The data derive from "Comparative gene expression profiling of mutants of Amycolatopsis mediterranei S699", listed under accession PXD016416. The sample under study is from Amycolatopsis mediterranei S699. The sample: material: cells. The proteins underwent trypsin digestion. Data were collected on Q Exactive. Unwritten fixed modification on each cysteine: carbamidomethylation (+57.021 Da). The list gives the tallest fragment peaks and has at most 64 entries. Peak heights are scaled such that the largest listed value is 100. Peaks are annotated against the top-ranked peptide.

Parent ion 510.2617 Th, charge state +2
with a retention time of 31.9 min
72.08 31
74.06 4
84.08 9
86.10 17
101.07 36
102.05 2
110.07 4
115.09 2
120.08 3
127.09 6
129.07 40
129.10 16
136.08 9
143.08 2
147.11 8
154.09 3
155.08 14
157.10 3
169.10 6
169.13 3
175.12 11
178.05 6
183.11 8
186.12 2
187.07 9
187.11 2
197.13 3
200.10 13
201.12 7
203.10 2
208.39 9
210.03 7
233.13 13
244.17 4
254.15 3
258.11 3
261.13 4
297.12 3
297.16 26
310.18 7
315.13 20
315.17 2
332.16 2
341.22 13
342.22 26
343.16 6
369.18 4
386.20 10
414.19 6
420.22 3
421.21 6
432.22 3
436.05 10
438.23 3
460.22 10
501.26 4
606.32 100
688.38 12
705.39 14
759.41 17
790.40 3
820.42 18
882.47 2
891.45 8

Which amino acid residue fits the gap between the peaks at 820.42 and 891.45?
Measured gap 71.03 versus residue mass 71.04: a match to alanine (A).

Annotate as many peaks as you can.
immonium V (72.08) | immonium K-NH3 (84.08) | a(2)+ (101.07) | internal-AA-CO (115.09) | b(2)+ (129.07) | y(1)-H2O+ (129.10) | immonium Y (136.08) | internal-AA (143.08) | y(1)+ (147.11) | internal-PA (169.10) | internal-VP-CO (169.13) | internal-AD (187.07) | internal-VP (197.13) | b(3)+ (200.10) | internal-AAD (258.11) | b(4)-H2O+ (297.12) | internal-PAQ (297.16) | y(2)+ (310.18) | b(4)+ (315.13) | a(5)+ (386.20) | b(5)+ (414.19) | y(3)-NH3+ (421.21) | y(3)+ (438.23) | internal-PAQY (460.22) | parent-H2O++ (501.26) | y(5)+ (606.32) | y(6)+ (705.39) | y(7)+ (820.42) | y(8)+ (891.45)

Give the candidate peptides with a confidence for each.
GAADVPAQYK
Estimated confidence: confident
Could also be: none

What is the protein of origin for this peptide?
DNA topoisomerase 1 (topA, A0A9R0P769), residues 57 to 66.

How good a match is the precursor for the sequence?
Calculated m/z 510.2615 implies an error of +0.5 ppm.

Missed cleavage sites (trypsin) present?
It has none.